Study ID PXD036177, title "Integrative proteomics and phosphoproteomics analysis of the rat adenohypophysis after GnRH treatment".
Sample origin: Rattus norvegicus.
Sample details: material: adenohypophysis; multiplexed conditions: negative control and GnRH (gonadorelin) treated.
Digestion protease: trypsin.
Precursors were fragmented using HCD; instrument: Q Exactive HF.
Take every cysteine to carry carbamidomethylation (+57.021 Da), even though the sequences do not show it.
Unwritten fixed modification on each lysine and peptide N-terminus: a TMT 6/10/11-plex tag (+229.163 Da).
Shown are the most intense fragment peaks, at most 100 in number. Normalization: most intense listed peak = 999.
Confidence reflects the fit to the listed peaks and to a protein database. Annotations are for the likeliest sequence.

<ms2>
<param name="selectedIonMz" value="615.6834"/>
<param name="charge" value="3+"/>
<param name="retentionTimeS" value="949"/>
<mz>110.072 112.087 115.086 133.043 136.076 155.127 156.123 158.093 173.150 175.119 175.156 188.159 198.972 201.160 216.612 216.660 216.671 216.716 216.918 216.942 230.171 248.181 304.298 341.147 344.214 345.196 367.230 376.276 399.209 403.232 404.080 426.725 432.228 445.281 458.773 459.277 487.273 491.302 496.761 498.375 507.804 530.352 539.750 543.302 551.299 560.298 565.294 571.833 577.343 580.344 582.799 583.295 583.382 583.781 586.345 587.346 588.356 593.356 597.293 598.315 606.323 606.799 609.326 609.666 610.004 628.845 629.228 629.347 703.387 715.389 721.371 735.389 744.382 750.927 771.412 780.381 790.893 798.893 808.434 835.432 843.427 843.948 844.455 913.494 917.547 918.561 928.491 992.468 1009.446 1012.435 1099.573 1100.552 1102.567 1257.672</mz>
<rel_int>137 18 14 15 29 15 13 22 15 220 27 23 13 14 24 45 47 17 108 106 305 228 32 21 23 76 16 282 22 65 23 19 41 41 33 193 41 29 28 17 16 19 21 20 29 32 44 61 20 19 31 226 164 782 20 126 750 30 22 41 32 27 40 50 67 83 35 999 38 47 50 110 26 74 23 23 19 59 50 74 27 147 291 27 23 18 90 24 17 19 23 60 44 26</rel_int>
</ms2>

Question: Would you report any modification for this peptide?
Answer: Nope.

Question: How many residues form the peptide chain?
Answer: Residue count: 10.

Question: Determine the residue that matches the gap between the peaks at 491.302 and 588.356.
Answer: A difference of 97.054 is observed; it matches proline (P), residue mass 97.053.

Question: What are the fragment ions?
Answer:
376.276,y1 +K
491.302,y2 +D
588.356,y3 +P
703.387,y4 +D
928.491,y6 +PQ
750.927,y9^2 +SQK
345.196,b1 +D
432.228,b2 +S
917.547,b4 +QK
459.277,b4^2
507.804,b5^2 +P
571.833,b6^2 +Q
1257.672,b7 +D
629.347,b7^2
735.389,b9^2 +PD
610.004,precursor-NH3^3
341.147,PQD internal
583.382,QKP internal
230.171,intact tag

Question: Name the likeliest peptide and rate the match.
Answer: DSQKPQDPDK
Reliability: 99%

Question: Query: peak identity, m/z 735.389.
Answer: m/z: 735.389 | Ion: b9^2 | Description: the first 9 residues (DSQKPQDPD), charge 2+

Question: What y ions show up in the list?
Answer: y1, y2, y3, y4, y6 and y9.

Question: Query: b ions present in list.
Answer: b1, b2, b4, b5, b6, b7 and b9.